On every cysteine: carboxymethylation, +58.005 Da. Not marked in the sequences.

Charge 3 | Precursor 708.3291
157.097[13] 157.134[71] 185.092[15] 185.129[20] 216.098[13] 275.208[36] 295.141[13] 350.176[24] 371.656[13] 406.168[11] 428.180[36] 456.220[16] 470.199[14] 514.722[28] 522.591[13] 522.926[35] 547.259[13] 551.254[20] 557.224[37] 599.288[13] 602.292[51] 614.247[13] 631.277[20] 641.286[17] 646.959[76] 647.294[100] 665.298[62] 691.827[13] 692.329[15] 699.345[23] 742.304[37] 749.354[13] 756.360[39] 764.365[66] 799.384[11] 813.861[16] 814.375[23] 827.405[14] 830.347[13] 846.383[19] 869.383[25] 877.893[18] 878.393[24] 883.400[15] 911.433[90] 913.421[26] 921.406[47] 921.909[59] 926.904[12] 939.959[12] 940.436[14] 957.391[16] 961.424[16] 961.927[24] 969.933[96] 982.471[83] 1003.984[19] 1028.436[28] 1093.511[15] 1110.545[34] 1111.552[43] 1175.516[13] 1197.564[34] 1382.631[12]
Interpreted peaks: 275.208 [y2 +KK], 551.254 [y4 +CD], 665.298 [y5 +N], 764.365 [y6 +V], 911.433 [y7 +F], 456.220 [y7^2+], 982.471 [y8 +A], 1197.564 [y10 +SQ], 599.288 [y10^2+], 1382.631 [y12 +GQ], 691.827 [y12^2+], 813.861 [y14^2+ +DE], 877.893 [y15^2+ +Q], 921.406 [y16^2+ +S], 969.933 [y17^2+ +P], 646.959 [y17^3+], 185.129 [b2 +AL], 1093.511 [y9-NH3], 547.259 [y9-NH3^2+], 869.383 [y15-NH3^2+], 961.424 [y17-NH3^2+], 157.134 [a2], 157.097 [int. PS-CO], 185.092 [int. PS], 216.098 [int. SQ], 428.180 [int. PSQD], 557.224 [int. PSQDE], 614.247 [int. PSQDEG], 647.294 [y17^3+ iso1], 692.329 [y12^2+ iso1], 878.393 [y15^2+ iso1], 921.909 [y16^2+ iso1], 961.927 [y17-NH3^2+ iso1]
Rank 1: ALPSQDEGQSQAFVNCDKK
Reliability: 0.99
Competing matches: n/a
Modified residues: only the fixed ones | Chemical formula: C88H139N25O34S | Monoisotopic mass: 2121.9637 Da | Mass error: +0.8 ppm | Share of listed intensity explained: 65% | Backbone bonds with an ion: 12 of 18 | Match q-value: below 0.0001 | Precursor neutral mass: 2121.965 Da | Order taken from the database: A1-L2, D6-E7, G8-Q9, S10-Q11, C16-D17

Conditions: The sample was obtained from Sus scrofa. Sample conditions: material: vocal fold; treatment: decellularized. Digestion of the proteins employed trypsin. These spectra were measured on Orbitrap Fusion.